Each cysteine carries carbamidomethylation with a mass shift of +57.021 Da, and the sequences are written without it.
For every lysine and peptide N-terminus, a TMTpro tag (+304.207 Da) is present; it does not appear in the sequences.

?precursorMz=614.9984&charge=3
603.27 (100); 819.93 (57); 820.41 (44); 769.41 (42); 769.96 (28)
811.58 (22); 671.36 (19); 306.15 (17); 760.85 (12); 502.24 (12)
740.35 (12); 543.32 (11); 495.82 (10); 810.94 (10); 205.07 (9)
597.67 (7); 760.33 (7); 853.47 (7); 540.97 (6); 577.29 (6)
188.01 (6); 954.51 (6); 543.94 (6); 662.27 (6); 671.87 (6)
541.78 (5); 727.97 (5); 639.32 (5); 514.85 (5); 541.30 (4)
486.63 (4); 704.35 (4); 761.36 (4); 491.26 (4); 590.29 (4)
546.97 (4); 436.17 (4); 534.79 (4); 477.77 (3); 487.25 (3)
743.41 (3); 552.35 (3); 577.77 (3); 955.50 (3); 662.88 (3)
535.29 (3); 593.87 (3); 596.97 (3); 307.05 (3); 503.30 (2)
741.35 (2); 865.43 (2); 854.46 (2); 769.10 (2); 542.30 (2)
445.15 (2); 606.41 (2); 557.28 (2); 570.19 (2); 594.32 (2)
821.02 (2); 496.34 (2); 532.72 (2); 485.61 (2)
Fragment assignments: 205.07: y1, 306.15: y2, 502.24: y4, 639.32: y5, 740.35: y6, 853.47: y7, 954.51: y8, 477.77: y8²⁺, 491.26: b1, 590.29: b2, 704.35: b3, 495.82: b6²⁺, 552.35: b7²⁺, 603.27: b8²⁺, 671.36: b9²⁺, 769.41: b11²⁺, 819.93: b12²⁺, 743.41: b4-H2O, 543.32: b7-H2O²⁺, 810.94: b12-H2O²⁺, 760.85: b11-H2O²⁺ or b11-NH3²⁺, 503.30: y4 M+1, 741.35: y6 M+1, 854.46: y7 M+1, 955.50: y8 M+1
Peptide: WVNGQTLTHPVTW
P(correct): 0.99
PTMs: only the fixed ones; Molecular formula: C80[13C]7H128N20[15N]2O22; Matched intensity: 61%; Cleavages seen: 10 of 12; Protein match: Amine oxidase (KY5_6313, A0A291QHY4); Protein's organism: Streptomyces formicae; Observed mass: 1841.973 Da; Termini: one end was not made by the enzyme; Stretches of unproven order: G4-Q5, P10-V11

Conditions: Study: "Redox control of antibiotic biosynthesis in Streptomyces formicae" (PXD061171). The origin of the sample is Streptomyces formicae. Sample conditions: material: whole-cell biomass; medium: SFM agar; time: 5 days growth. The proteins underwent trypsin digestion. The mass spectrometer used was Orbitrap Eclipse, with CID as the fragmentation method. Fragment m/z values are accurate only to about 0.5.